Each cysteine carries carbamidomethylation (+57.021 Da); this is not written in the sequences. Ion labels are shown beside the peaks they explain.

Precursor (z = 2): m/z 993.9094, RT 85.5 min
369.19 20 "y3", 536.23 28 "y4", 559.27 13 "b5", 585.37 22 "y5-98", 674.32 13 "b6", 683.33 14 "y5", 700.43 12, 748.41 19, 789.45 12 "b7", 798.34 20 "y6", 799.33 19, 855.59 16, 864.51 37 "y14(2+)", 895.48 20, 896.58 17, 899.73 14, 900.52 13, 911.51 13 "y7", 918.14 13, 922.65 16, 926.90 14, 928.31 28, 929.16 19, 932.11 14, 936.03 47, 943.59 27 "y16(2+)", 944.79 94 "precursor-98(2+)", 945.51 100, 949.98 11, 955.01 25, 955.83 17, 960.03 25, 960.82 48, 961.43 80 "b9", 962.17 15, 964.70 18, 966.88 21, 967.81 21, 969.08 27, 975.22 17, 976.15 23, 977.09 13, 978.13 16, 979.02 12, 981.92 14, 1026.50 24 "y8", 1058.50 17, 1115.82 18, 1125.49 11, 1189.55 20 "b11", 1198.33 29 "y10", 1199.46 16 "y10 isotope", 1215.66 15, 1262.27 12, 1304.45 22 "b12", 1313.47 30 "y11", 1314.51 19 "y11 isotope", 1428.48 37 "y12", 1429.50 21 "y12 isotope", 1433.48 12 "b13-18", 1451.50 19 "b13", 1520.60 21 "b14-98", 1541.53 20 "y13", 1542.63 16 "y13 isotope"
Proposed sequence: TSAWLDDGDDLDFS[+79.9663]PPR
Probability: 99%
Also possible: none found
Mods: phosphorylation on S14
Calculated mass: 1985.8044 Da
Precursor error: -0.1 ppm
Bond coverage: 12 of 16
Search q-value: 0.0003
Neutral mass: 1985.804 Da

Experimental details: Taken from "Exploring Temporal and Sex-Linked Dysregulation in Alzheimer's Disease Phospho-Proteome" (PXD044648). In terms of species, the sample is from Mus musculus. Conditions of this sample: material: hippocampus; time: 9 months of age; extract: TiO2-enriched phosphopeptides. Protease used: trypsin. Peptides were fragmented with CID and the spectra were recorded on LTQ Orbitrap Elite. Fragment tolerance: 0.5 m/z.